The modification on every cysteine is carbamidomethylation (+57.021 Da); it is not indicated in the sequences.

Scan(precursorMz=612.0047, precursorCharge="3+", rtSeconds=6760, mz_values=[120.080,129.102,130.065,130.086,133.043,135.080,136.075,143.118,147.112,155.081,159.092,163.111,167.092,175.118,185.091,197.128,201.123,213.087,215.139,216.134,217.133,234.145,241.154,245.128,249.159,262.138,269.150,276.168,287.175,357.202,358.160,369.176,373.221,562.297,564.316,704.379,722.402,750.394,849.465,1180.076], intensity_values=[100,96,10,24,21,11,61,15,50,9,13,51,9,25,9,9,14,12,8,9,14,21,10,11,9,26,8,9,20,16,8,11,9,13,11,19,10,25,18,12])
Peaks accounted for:
120.080,imm(F)
129.102,y1-H2O
130.086,y1-NH3
136.075,imm(Y)
147.112,y1
215.139,y4-NH3 2+
216.134,y2-H2O
234.145,y2
358.160,internal EEV
369.176,internal PDGV
373.221,internal PFK
704.379,y6
Candidate: IPFKPDGVYIEEVLSK [60%]
Observed mass: 1832.992 Da

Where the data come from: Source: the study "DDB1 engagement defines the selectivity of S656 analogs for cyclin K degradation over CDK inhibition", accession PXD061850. The material is from Homo sapiens. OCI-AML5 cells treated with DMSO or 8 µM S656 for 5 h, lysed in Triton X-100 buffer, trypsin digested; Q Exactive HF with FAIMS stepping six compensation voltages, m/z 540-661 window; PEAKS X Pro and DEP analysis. Sample conditions: strain: OCI-AML5; material: cells. Digested with trypsin. Mass spectrometer: Q Exactive HF. Fragmentation method: HCD.